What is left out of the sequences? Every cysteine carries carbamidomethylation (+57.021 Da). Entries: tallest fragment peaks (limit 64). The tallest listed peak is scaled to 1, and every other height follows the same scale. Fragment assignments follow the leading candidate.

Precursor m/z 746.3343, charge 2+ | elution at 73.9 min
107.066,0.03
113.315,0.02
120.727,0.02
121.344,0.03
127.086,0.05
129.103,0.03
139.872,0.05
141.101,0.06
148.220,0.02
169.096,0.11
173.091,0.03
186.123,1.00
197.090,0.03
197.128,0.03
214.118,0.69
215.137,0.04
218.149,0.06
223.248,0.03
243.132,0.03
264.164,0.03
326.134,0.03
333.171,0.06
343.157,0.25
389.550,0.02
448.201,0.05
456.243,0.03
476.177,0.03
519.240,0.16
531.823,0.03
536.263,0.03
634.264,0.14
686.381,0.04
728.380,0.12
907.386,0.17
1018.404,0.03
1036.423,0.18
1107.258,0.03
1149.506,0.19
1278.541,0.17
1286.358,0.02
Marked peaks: y2 +AK at 218.15; y3 +D at 333.17; y4 +D at 448.20; y5 +A at 519.24; y6 +D at 634.26; y8 +CL at 907.39; y9 +Q(deam) at 1036.42; y10 +L at 1149.51; y11 +E at 1278.54; b2 +NV at 214.12; b3 +E at 343.16; b4 +L at 456.24; y1-H2O at 129.10; y9-H2O at 1018.40; b2-NH3 at 197.09; b3-NH3 at 326.13; a2 at 186.12; internal EL-CO at 215.14; internal EL at 243.13
Assignment: NVELQ(deam)CLDADDAK (secure)
Modified residues: deamidation on Q5
Molecular formula: C60H98N16O26S
Mass error: -1.2 ppm
Cleavages seen: 9 of 12
Protein's organism: Homo sapiens
Measured neutral mass: 1490.654 Da
Residues the ladder does not order: N1-V2, C6-L7, A12-K13

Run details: Taxonomy: Homo sapiens. Proteomic profiling of human erythropoiesis, with erythroid cells differentiated in culture from umbilical cord blood progenitors and sampled at seven stages of differentiation. Proteins were quantified label-free across the differentiation time course. Sample conditions: material: cord blood-derived erythroid cells; method: label-free, Q Exactive. Cleaved with trypsin. Precursors were fragmented using HCD.